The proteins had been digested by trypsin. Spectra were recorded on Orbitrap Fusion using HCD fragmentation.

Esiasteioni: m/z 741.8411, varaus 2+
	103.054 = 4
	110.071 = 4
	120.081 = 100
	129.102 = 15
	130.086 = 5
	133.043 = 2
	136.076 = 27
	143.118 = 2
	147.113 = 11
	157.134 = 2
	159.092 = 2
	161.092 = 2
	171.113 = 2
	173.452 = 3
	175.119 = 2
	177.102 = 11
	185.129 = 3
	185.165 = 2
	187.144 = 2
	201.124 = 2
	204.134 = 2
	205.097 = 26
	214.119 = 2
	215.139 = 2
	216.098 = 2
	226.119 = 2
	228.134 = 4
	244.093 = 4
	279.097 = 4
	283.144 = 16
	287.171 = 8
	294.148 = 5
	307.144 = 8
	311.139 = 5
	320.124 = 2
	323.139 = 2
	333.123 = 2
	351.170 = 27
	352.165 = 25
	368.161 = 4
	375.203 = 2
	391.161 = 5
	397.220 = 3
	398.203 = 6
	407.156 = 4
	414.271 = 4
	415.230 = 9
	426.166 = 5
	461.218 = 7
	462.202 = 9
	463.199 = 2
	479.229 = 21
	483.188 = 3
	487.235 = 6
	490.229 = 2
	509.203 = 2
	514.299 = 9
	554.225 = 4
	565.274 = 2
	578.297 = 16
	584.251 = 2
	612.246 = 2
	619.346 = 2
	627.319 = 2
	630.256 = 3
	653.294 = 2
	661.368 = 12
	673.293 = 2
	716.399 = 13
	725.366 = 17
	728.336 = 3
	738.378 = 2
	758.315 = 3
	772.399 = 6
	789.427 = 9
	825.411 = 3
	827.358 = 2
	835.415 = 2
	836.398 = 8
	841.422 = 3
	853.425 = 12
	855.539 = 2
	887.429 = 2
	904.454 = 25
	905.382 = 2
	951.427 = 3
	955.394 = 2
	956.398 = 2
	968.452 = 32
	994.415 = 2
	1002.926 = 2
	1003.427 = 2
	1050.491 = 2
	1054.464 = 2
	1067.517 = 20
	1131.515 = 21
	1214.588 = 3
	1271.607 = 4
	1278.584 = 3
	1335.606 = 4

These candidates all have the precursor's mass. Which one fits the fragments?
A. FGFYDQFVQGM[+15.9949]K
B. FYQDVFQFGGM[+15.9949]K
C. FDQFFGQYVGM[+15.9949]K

The answer is A, FGFYDQFVQGM[+15.9949]K.

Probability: 0.99
Peak labels:
120.081: immonium F
129.102: y1-H2O
130.086: y1-NH3
136.076: immonium Y
147.113: y1
177.102: a2
205.097: b2
216.098: int(DQ-CO)
228.134: int(VQ)
244.093: int(DQ)
279.097: int(YD)
283.144: int(FY-CO)
287.171: y3-CH4SO
294.148: y2
311.139: int(FY)
333.123: int(QGM[+15.9949])
351.170: y3
352.165: b3
368.161: int(GFY)
375.203: int(QFV)
391.161: int(DQF)
407.156: int(YDQ)
415.230: y4-CH4SO
426.166: int(FYD)
461.218: y4-H2O
462.202: y4-NH3
479.229: y4
483.188: int(GFYD)
490.229: int(DQFV)
514.299: y5-CH4SO
554.225: int(FYDQ)
578.297: y5
612.246: b5-H2O
630.256: b5
661.368: y6-CH4SO
725.366: y6
758.315: b6
789.427: y7-CH4SO
836.398: y7-NH3
853.425: y7
904.454: y8-CH4SO
905.382: b7
951.427: y8-NH3
968.452: y8
1067.517: y9-CH4SO
1131.515: y9
1214.588: y10-CH4SO
1271.607: y11-CH4SO
1278.584: y10
1335.606: y11